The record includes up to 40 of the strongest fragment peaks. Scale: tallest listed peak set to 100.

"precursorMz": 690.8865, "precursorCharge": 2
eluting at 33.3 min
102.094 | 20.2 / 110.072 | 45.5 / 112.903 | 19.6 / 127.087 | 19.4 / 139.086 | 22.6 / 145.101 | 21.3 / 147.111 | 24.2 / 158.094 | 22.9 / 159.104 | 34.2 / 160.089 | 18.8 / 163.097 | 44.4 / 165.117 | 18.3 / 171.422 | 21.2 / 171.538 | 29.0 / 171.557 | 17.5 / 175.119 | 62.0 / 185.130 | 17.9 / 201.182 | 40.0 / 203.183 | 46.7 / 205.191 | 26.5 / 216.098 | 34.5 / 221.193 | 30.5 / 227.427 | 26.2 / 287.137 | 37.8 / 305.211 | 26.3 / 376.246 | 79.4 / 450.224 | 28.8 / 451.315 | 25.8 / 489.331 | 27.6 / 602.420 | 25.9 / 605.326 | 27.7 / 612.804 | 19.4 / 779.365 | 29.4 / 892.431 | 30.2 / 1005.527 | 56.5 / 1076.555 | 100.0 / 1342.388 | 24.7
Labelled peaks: 175.119 -> y1, 450.224 -> y4, 779.365 -> y7, 892.431 -> y8, 1005.527 -> y9, 376.246 -> b1, 489.331 -> b2, 602.420 -> b3, 158.094 -> y1-NH3, 305.211 -> intact tag
Interpretation: (+304.21)-ALIAEETSSR, 0.98
Modified residues: an iTRAQ 8-plex tag on the N-terminus; Elemental formula: C51[13C]7H101N16[15N]O21; Monoisotopic mass: 1379.7563 Da; Share of listed intensity explained: 32%; Bond coverage: 5 of 9; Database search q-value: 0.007; Neutral mass: 1379.758 Da

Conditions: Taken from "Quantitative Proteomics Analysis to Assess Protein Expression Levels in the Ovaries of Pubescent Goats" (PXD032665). The material is from Capra hircus. Experimental condition: strain: Anhui white goat; material: ovary; itraq mix: prepubertal and pubertal ovaries. The proteins had been digested by trypsin. Instrument = Q Exactive HF.